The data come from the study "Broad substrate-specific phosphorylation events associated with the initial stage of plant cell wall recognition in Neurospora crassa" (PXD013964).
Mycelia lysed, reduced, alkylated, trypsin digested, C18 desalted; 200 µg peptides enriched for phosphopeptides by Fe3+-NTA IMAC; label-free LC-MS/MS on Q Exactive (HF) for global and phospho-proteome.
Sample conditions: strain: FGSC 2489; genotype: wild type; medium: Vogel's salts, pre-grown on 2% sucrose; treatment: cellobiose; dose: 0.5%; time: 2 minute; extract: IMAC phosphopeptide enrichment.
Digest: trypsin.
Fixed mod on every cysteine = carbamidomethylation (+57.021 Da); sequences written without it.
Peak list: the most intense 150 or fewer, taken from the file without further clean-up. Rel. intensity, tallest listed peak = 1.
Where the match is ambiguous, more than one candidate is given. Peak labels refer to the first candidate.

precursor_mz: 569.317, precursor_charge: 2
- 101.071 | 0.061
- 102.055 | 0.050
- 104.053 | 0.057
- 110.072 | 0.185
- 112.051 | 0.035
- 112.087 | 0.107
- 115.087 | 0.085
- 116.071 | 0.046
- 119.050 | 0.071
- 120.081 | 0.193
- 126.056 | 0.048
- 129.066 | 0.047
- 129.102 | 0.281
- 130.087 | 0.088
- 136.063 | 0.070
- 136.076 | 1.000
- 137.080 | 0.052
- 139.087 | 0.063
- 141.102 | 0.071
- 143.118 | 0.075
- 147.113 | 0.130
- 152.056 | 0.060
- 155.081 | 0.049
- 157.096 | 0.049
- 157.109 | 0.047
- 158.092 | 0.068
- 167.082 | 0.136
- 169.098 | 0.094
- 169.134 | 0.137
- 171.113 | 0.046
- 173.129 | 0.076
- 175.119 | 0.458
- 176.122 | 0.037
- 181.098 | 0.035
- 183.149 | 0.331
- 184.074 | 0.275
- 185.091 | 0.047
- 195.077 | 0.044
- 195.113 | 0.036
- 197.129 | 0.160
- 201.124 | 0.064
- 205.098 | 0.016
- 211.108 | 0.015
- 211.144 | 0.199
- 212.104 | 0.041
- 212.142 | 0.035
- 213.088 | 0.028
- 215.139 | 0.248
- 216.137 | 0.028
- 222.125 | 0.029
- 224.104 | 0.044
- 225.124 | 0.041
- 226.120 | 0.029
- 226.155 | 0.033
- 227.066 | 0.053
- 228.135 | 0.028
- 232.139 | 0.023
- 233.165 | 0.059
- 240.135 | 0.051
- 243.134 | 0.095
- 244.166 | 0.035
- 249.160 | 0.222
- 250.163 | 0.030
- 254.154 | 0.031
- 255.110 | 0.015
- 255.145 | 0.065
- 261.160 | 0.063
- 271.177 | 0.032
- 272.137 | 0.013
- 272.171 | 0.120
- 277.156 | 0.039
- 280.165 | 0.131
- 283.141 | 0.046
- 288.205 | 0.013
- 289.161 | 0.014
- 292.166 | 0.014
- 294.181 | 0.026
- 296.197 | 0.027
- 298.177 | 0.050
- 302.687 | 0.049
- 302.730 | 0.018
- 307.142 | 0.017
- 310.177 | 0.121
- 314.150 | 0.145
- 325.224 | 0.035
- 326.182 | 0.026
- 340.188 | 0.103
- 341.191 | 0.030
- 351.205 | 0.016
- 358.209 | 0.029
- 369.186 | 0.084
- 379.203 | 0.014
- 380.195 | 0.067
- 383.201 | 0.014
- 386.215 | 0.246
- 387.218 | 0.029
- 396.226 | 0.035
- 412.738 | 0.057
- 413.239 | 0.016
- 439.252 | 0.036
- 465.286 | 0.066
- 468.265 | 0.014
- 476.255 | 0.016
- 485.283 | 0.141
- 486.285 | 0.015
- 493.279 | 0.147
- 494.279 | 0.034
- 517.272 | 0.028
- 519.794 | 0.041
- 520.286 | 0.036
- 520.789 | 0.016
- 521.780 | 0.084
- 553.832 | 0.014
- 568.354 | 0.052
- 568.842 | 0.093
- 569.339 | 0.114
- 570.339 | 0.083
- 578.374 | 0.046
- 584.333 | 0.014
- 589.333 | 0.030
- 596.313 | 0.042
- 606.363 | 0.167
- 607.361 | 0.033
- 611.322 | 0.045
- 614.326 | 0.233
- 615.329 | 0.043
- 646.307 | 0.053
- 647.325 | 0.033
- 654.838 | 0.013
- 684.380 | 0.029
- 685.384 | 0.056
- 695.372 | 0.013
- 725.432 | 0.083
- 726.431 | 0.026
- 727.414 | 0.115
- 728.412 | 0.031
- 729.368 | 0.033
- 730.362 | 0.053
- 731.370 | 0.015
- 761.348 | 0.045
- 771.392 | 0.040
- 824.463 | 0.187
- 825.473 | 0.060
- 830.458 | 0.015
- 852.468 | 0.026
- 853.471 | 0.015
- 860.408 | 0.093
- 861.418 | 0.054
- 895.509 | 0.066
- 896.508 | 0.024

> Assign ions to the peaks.
175.119 = y1; 232.139 = y2; 289.161 = y3; 386.215 = y4; 485.283 = y5; 614.326 = y6; 727.414 = y7; 824.463 = y8; 412.738 = y8^2; 243.134 = b2; 157.109 = y1-H2O; 158.092 = y1-NH3; 272.137 = y3-NH3; 369.186 = y4-NH3; 596.313 = y6-H2O; 439.252 = y9-H2O^2; 225.124 = b2-H2O; 102.055 = a1; 215.139 = a2; 212.104 = internal-PGG; 340.188 = internal-PIE; 112.087 = immonium R-NH3; 176.122 = y1 iso1; 341.191 = internal-PIE iso1; 387.218 = y4 iso1; 413.239 = y8^2 iso1; 486.285 = y5 iso1; 615.329 = y6 iso1; 728.412 = y7 iso1; 825.473 = y8 iso1

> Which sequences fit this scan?
EIAPIEVPGGR [very strong]

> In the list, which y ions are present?
y1, y2, y3, y4, y5, y6, y7 and y8.

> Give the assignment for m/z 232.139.
Peak at m/z 232.139, assigned y2: the last 2 residues (GR), charge 1+.

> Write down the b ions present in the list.
b2.

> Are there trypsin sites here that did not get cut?
No missed sites.